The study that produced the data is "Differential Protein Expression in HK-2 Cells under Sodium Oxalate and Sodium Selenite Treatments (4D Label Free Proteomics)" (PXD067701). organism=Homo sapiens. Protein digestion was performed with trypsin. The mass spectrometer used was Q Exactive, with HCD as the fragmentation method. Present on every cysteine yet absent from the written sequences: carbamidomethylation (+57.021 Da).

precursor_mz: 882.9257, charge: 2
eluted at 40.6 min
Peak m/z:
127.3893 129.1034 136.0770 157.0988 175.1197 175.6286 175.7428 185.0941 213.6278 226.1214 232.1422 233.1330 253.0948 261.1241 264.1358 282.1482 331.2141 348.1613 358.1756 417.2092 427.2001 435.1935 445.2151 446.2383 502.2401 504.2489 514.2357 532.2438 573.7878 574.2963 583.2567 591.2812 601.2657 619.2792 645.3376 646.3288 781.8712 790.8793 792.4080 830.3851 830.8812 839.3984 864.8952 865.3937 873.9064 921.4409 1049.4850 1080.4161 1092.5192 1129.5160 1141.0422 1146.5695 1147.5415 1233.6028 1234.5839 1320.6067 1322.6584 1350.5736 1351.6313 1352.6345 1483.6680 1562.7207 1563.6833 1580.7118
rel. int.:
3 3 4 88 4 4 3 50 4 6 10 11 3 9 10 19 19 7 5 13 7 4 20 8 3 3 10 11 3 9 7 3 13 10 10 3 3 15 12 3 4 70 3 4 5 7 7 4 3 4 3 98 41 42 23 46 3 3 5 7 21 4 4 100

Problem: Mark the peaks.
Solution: y1 +R at 175.1197, y2 +G at 232.1422, y3 +V at 331.2141, y4 +D at 446.2383, y5 +Q at 574.2963, y6 +A at 645.3376, y7 +F at 792.4080, y8 +E at 921.4409, y9 +Q at 1049.4850, y10 +P at 1146.5695, y10^2 at 573.7878, y11 +S at 1233.6028, y12 +S at 1320.6067, y13 +Y at 1483.6680, y14 +P at 1580.7118, y14^2 at 790.8793, y15^2 +P at 839.3984, b2 +SP at 185.0941, b3 +P at 282.1482, b4 +Y at 445.2151, b5 +S at 532.2438, b6 +S at 619.2792, y10-NH3 at 1129.5160, y14-H2O at 1562.7207, y14-NH3 at 1563.6833, y14-H2O^2 at 781.8712, y15-H2O^2 at 830.3851, y15-NH3^2 at 830.8812, b3-H2O at 264.1358, b4-H2O at 427.2001, b5-H2O at 514.2357, b6-H2O at 601.2657, a2 at 157.0988, a5 at 504.2489, a6 at 591.2812, parent-H2O^2 at 873.9064, internal PQ at 226.1214, internal PY at 261.1241, internal PYS at 348.1613, internal PYSS at 435.1935, Y immonium at 136.0770

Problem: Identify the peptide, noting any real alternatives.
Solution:
#1 SPPYSSPQEFAQDVGR - high

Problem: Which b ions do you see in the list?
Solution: b2, b3, b4, b5 and b6.

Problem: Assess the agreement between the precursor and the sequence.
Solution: Calc. m/z 882.9130, error +14.4 ppm.